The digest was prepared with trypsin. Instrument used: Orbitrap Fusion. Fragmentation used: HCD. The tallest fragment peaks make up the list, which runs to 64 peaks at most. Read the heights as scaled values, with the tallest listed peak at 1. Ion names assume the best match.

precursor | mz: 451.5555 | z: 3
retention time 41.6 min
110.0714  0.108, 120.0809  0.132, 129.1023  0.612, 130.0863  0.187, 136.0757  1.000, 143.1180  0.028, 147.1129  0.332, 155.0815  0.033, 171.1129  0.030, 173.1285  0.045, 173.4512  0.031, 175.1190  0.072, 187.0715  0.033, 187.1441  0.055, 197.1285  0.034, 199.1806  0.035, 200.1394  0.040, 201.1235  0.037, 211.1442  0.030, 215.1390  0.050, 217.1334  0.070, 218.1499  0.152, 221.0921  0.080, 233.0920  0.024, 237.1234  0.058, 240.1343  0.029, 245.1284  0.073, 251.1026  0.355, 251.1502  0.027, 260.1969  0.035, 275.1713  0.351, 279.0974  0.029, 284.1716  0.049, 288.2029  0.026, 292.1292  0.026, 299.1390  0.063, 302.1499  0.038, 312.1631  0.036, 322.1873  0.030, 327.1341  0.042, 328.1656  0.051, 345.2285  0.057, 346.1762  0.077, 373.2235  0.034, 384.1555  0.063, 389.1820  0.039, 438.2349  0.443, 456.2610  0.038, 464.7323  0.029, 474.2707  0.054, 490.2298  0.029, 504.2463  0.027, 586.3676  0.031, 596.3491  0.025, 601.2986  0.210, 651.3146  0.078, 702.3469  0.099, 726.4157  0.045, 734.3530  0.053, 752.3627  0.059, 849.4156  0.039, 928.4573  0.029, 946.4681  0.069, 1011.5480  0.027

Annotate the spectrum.
147.1129,y1
218.1499,y2
275.1713,y3
438.2349,y4
601.2986,y5
702.3469,y6
849.4156,y7
946.4681,y8
279.0974,b2
504.2463,b4
651.3146,b5
752.3627,b6
129.1023,y1-H2O
130.0863,y1-NH3
200.1394,y2-H2O
201.1235,y2-NH3
928.4573,y8-H2O
464.7323,y8-H2O++
389.1820,b3-H2O
734.3530,b6-H2O
251.1026,a2
217.1334,internal-PF-CO
221.0921,internal-YG
245.1284,internal-PF
292.1292,internal-YGA
299.1390,internal-YY-CO
327.1341,internal-YY
328.1656,internal-PFT-H2O
346.1762,internal-PFT
373.2235,internal-KPF
384.1555,internal-YYG
474.2707,internal-KPFT
120.0809,imm. F
136.0757,imm. Y

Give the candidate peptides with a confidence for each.
  DYKPFTYYGAK	99%

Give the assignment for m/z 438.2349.
It is y4 at m/z 438.2349: the last 4 residues (YGAK), charge 1+.

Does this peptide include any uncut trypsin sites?
None were missed.